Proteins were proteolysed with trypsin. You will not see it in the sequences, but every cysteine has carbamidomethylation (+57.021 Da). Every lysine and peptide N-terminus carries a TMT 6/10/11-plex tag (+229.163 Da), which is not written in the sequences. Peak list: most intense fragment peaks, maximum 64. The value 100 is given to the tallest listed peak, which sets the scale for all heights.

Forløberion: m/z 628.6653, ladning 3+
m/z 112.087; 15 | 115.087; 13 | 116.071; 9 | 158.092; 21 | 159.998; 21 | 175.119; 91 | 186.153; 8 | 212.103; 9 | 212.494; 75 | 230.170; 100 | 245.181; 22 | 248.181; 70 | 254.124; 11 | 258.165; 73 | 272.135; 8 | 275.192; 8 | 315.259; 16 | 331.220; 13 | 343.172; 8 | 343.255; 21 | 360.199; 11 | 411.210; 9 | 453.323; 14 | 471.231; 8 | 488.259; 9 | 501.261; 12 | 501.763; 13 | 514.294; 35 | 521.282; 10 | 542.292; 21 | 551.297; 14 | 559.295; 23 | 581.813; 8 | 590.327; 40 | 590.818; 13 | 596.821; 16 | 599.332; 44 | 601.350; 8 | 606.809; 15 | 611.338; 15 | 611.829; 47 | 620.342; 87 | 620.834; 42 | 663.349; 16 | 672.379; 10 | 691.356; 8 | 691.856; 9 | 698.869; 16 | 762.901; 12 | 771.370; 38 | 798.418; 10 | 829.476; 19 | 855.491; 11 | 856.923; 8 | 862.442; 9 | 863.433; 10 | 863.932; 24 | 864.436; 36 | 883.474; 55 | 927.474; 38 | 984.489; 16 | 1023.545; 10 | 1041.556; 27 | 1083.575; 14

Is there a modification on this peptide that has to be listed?
No, nothing to report.

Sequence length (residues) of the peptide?
18 residues long.

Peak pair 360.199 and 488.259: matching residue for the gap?
The difference is 128.060, which corresponds to glutamine (Q), residue mass 128.059.

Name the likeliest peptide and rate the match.
ICGGGGGGRPNLAQAGGR, probability 99%

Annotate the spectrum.
112.087 = immonium R-17; 158.092 = y1-17; 175.119 = y1; 230.170 = intact tag; 272.135 = y3-17; 315.259 = a1; 343.172 = y4-17; 343.255 = b1; 360.199 = y4; 471.231 = y5-17; 488.259 = y5; 501.261 = b9(2+); 501.763 = b9(2+) M+1; 542.292 = b3-18; 559.295 = y6; 606.809 = b11(2+); 663.349 = b12(2+); 672.379 = y7; 691.356 = y16(2+); 691.856 = y16(2+) M+1; 698.869 = b13(2+); 762.901 = b14(2+); 771.370 = y17(2+); 798.418 = b15(2+); 883.474 = y9; 984.489 = b9-17

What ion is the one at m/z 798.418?
Identity of m/z 798.418: b15(2+) - the first 15 residues (ICGGGGGGRPNLAQA), charge 2+.